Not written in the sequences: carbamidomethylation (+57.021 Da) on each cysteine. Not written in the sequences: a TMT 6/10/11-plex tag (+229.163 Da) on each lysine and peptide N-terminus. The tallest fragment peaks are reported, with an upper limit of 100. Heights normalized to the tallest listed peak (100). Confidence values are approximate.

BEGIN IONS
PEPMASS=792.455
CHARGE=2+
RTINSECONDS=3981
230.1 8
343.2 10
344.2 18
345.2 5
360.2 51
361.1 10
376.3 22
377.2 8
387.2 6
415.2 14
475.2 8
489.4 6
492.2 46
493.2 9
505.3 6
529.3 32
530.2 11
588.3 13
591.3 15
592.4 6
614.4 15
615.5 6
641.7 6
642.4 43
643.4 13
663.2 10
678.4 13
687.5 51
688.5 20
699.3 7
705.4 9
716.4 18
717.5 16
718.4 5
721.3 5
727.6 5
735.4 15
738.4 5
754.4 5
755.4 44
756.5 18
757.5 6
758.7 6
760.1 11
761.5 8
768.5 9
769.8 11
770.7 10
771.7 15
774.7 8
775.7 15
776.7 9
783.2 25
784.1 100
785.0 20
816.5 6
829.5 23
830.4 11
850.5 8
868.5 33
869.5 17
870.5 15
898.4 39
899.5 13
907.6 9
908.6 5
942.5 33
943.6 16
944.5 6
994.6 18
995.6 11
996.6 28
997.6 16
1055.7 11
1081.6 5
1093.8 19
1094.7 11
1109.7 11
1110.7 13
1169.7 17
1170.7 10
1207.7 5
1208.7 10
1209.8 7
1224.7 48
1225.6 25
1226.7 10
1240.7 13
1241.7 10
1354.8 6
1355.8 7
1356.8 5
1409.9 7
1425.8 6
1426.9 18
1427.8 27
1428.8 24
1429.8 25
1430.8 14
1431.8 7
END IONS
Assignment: NANILLQIDNAR
Conf.: near certain
Also possible: none
PTMs: only the fixed ones
Calculated monoisotopic mass: 1582.8994 Da
Matched intensity: 44%
Measured neutral mass: 1582.895 Da
Specificity: one end was not made by the enzyme
Peak annotations:
ion	m/z
y3	360.2
b9	1224.7
b5	755.4
b4	642.4
y8	942.5
b6	868.5
b3	529.3
b7	996.6
b9 isotope	1225.6
y7	829.5
b1	344.2
b5 isotope	756.5
y6	716.4
b6 isotope	869.5
y10	1169.7
y8 isotope	943.6
b7 isotope	997.6
a4	614.4
b2	415.2
y11	1240.7
y5	588.3
b4 isotope	643.4
b8	1109.7
b3 isotope	530.2
y7 isotope	830.4
y9	1055.7
y3-NH3	343.2
y10 isotope	1170.7
y11 isotope	1241.7
y3 isotope	361.1
y4	475.2
b6-H2O	850.5
y6-NH3	699.3
b11	1409.9
a2	387.2
b5-NH3	738.4
a5	727.6
b9-NH3	1207.7
a8	1081.6

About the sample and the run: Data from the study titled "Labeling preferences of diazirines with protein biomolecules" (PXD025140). This one is from Homo sapiens. Experimental condition: strain: SK-N-SH; material: cells; extract: streptavidin enrichment of probe-labelled proteins, tryptic peptides; fraction: fraction 4. The proteins had been digested by trypsin. Fragmentation by CID; spectra measured on Orbitrap Fusion. Fragments were measured at unit resolution, so match them within 0.5 m/z.